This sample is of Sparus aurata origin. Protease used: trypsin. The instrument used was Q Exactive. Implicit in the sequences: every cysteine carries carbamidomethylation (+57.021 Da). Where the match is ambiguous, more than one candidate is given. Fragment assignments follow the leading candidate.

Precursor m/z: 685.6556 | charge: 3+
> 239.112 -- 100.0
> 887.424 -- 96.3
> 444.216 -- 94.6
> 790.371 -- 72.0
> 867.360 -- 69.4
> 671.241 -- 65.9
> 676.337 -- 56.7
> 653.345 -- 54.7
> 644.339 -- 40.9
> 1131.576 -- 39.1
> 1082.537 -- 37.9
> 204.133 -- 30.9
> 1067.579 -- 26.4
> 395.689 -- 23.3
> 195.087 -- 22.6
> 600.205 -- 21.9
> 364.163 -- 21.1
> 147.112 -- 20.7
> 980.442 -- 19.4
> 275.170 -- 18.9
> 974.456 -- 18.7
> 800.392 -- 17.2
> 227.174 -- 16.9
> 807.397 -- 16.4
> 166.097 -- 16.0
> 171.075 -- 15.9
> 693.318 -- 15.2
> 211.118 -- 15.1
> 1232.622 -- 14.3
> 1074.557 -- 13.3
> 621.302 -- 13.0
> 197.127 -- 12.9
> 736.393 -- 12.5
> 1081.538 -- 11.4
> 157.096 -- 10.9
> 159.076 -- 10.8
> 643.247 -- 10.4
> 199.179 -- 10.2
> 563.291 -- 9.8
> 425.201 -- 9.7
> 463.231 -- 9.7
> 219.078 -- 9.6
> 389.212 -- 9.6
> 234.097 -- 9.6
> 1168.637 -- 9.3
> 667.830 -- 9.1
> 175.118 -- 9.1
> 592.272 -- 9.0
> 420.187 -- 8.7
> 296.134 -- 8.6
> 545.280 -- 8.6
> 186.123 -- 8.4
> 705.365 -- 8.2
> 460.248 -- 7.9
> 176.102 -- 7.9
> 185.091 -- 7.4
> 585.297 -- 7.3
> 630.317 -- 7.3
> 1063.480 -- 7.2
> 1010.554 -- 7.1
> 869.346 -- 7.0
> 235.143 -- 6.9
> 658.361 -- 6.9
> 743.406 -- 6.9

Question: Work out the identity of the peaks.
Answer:
y1: 147.112
internal-SP-CO: 157.096
internal-SP: 185.091
y2-H2O: 186.123
internal-PV: 197.127
y2: 204.133
a2: 219.078
y3: 364.163
y7^2: 395.689
internal-PPTE: 425.201
y8^2: 444.216
y4: 463.231
y5: 592.272
b5: 600.205
a6: 643.247
b6: 671.241
y6: 693.318
y7: 790.371
b8: 867.360
y8: 887.424
y9: 974.456
b9: 980.442
b10-H2O: 1063.480

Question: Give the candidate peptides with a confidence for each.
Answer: DMDTHAPVITSPPTEVCGK
Probability: 0.99
Alternatives: -
Likely interfering peptide: HTGPGILSM[Oxidation]ANAGK [z=2] - b2 239.112, y3 275.170, b3 296.134, y4 389.212, y5 460.248, b6 563.291, y8 807.397, y11 1074.557, y12 1131.576, y13 1232.622